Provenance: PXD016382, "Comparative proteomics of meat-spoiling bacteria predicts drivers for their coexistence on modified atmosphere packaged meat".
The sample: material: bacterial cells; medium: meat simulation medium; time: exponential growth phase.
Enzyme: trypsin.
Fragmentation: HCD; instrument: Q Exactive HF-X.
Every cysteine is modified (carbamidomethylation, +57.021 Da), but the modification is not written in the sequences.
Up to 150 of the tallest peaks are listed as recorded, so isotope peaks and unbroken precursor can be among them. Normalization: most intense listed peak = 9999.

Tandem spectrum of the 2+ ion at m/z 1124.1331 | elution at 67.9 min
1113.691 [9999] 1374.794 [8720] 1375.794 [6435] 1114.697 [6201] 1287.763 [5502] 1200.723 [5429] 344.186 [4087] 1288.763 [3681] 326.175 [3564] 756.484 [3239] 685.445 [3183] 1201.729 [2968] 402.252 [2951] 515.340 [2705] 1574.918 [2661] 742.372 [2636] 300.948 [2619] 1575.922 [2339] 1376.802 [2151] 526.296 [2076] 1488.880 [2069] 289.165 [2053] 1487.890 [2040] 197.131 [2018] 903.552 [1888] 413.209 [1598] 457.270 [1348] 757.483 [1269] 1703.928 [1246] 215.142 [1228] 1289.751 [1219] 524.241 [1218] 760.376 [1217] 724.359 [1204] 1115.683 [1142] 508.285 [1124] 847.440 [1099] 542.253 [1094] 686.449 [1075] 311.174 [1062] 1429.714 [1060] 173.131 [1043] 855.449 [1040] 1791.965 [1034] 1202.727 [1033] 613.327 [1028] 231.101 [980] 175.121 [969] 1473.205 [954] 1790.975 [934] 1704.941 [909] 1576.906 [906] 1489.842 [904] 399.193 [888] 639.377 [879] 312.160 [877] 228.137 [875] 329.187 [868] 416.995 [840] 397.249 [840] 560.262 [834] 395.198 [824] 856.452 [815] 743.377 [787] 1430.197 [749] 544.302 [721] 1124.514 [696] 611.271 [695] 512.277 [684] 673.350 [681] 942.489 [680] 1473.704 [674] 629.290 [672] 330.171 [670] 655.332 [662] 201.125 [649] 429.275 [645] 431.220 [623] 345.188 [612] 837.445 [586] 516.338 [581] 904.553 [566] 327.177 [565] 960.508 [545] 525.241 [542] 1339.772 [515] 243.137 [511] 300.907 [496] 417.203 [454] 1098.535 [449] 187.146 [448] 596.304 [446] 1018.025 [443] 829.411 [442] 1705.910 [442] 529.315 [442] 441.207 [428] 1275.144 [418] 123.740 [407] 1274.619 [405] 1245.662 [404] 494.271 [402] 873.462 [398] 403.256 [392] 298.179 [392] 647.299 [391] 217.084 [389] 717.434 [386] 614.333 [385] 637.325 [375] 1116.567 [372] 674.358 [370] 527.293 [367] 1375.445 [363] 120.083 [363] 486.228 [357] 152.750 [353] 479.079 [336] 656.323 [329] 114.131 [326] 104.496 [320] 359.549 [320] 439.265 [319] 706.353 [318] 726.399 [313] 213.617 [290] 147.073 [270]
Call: ITELSESLSSSPLFAGLLLNR - 99%
Calculated monoisotopic mass: 2246.2158 Da; Share of listed intensity explained: 73%; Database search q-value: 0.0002; Organism: Carnobacterium maltaromaticum; Measured neutral mass: 2246.252 Da
Fragment matches:
| m/z | ion |
|---|---|
| 120.08 | imm(F) |
| 173.13 | LS-CO internal |
| 175.12 | y(1) |
| 187.15 | a(2) |
| 197.13 | b(2)-H2O |
| 201.13 | LS internal |
| 215.14 | b(2) |
| 217.08 | SE internal |
| 228.14 | LN internal |
| 231.10 | TE internal |
| 243.14 | EL internal |
| 289.17 | y(2) |
| 298.18 | SPL internal |
| 312.16 | ELS-H2O internal |
| 326.18 | b(3)-H2O |
| 327.18 | b(3)-H2O iso1 |
| 330.17 | ELS internal |
| 344.19 | b(3) |
| 345.19 | b(3) iso1 |
| 402.25 | y(3) |
| 403.26 | y(3) iso1 |
| 417.20 | LSES internal |
| 429.28 | a(4) |
| 431.22 | TELS internal |
| 439.27 | b(4)-H2O |
| 457.27 | b(4) |
| 515.34 | y(4) |
| 526.30 | b(5)-H2O |
| 544.30 | b(5) |
| 655.33 | b(6)-H2O |
| 673.35 | b(6) |
| 674.36 | b(6) iso1 |
| 685.45 | y(6) |
| 686.45 | y(6) iso1 |
| 742.37 | b(7)-H2O |
| 743.38 | b(7)-H2O iso1 |
| 756.48 | y(7) |
| 757.48 | y(7) iso1 |
| 760.38 | b(7) |
| 855.45 | b(8)-H2O |
| 856.45 | b(8)-H2O iso1 |
| 873.46 | b(8) |
| 903.55 | y(8) |
| 904.55 | y(8) iso1 |
| 942.49 | b(9)-H2O |
| 960.51 | b(9) |
| 1113.69 | y(10) |
| 1114.70 | y(10) iso1 |
| 1116.57 | b(11)-H2O |
| 1200.72 | y(11) |
| 1201.73 | y(11) iso1 |
| 1202.73 | y(11) iso2 |
| 1287.76 | y(12) |
| 1288.76 | y(12) iso1 |
| 1374.79 | y(13) |
| 1375.79 | y(13) iso1 |
| 1376.80 | y(13) iso2 |
| 1487.89 | y(14) |
| 1574.92 | y(15) |
| 1575.92 | y(15) iso1 |
| 1703.93 | y(16) |
| 1704.94 | y(16) iso1 |
| 1790.98 | y(17) |
| 1791.97 | y(17) iso1 |